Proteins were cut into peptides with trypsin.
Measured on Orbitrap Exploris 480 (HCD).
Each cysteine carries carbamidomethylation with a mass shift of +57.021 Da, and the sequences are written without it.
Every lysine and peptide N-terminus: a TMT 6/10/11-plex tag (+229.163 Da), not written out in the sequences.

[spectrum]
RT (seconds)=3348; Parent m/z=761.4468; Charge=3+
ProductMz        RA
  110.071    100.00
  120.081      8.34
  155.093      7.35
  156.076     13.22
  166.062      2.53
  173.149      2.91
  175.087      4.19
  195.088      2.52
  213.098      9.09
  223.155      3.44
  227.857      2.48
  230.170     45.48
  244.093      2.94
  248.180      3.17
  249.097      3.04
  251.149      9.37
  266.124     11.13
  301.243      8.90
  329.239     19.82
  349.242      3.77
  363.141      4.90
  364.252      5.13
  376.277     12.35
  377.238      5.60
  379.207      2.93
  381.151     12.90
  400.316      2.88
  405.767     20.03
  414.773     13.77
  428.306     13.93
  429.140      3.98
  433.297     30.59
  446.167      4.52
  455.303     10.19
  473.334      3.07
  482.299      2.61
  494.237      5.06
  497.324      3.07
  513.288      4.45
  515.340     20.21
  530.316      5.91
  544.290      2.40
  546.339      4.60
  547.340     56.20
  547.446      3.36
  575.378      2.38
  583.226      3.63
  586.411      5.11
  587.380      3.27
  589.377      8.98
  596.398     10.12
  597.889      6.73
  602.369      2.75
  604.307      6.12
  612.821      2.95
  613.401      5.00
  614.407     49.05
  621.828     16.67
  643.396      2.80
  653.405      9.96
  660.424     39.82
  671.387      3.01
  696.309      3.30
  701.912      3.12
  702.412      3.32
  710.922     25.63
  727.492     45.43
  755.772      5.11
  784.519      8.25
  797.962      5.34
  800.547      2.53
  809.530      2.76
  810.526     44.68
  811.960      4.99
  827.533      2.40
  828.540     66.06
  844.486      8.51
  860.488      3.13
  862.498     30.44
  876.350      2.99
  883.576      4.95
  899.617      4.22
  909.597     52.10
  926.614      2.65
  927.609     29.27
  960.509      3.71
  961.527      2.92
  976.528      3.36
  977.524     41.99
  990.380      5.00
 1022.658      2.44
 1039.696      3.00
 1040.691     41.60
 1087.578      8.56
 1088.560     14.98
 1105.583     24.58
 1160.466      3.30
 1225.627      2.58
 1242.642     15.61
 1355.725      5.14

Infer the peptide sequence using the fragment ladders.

Precursor neutral mass is 2281.319 Da (m/z 761.4468, charge state 3+).

y fragments, read from the C-terminus, starting with one water and one proton (19.018):
y1 376.277: +357.259 = K(+229.16)
y2 433.297: +57.020 = G
y3 547.340: +114.043 = N
y4 660.424: +113.084 = L/I
y? 862.498: +202.074 = tentatively A + M, or D + S, order unknown
y? 977.524: +115.026 = D
y? 1105.583: +128.059 = Q
y? 1242.642: +137.059 = H
y? 1355.725: +113.083 = L/I
Spacing between the final y ion and MH+: 926.60 = a stretch of undetermined residues

b ions in order from the N-terminus, measured from a proton (1.007):
b1 329.239: +328.232 = V with the terminal +229.16
b2 428.306: +99.067 = V
b3 515.340: +87.034 = S
b4 614.407: +99.067 = V
b5 727.492: +113.085 = L/I
b6 828.540: +101.048 = T
b7 927.609: +99.069 = V
b8 1040.691: +113.082 = L/I

These singly charged ions give only part of the sequence: VVSVLTVLHQD<202.074>LNGK. Leu and Ile weigh the same, so both are written L.

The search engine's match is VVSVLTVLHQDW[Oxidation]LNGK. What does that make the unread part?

- W[Oxidation]: calculated 202.074, observed 202.074
Total: 2281.320 Da calculated, 2281.319 Da from the precursor.

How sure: 90%
Ions assigned: 110.071 is imm. H; 828.540 is b6; 547.340 is y3; 909.597 is b7-18; 614.407 is b4; 230.170 is tag ion; 727.492 is b5; 810.526 is b6-18; 977.524 is y6; 1040.691 is b8; 660.424 is y4; 433.297 is y2; 862.498 is y5; 927.609 is b7; 710.922 is b11^2; 1105.583 is y7; 515.340 is b3; 329.239 is b1; 621.828 is y8^2; 1242.642 is y8; 1088.560 is y7-17; 428.306 is b2; 381.151 is internal HQD; 376.277 is y1; 266.124 is internal HQ; 596.398 is b4-18; 653.405 is b10^2; 251.149 is internal LH; 589.377 is b9^2; 301.243 is a1; 1087.578 is y7-18; 530.316 is y3-17; 1355.725 is y9; 586.411 is a4; 755.772 is precursor-17^3; 494.237 is internal LHQD; 811.960 is b12^2; 446.167 is internal QDW[Oxidation]; 899.617 is a7; 583.226 is internal HQDW[Oxidation]; 223.155 is internal LH-28; 702.412 is b11-17^2; 701.912 is b11-18^2; 497.324 is b3-18; 612.821 is y8-18^2; 244.093 is internal QD; 379.207 is internal LHQ; 400.316 is a2; 643.396 is y4-17; 1225.627 is y8-17; 800.547 is a6; 544.290 is y7-18^2